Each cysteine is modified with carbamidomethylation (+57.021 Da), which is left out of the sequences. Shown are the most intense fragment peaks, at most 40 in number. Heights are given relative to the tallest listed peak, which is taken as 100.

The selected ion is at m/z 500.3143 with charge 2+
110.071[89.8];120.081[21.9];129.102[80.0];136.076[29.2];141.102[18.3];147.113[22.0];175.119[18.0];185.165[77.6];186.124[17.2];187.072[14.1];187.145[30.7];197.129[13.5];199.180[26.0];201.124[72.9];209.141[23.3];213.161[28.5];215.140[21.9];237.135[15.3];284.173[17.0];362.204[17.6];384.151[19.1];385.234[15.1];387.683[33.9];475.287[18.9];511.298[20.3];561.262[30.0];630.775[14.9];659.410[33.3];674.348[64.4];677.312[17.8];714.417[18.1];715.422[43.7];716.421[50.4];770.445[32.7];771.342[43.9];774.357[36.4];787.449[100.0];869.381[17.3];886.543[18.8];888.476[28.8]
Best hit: IVQALLTNK (0.99)
Modifications: none | Elemental formula: C45H82N12O13 | Theoretical neutral mass: 998.6124 Da | Backbone bonds with an ion: 6 of 8 | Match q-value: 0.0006 | Protein: NFX1-type zinc finger-containing protein 1 (Znfx1, Q8R151) | Location: 625-633 | Organism: Mus musculus | Neutral mass: 998.614 Da
Labelled peaks: 129.102 = y1-18 | 147.113 = y1 | 185.165 = a2 | 213.161 = b2 | 362.204 = y3 | 385.234 = y7-18^2 | 475.287 = y4 | 659.410 = y6 | 770.445 = y7-17 | 886.543 = y8

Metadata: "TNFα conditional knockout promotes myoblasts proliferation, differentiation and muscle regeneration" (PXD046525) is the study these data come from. The sample material stems from Mus musculus. Cleavage enzyme: trypsin. Instrument = Orbitrap Exploris 480; fragmentation = HCD.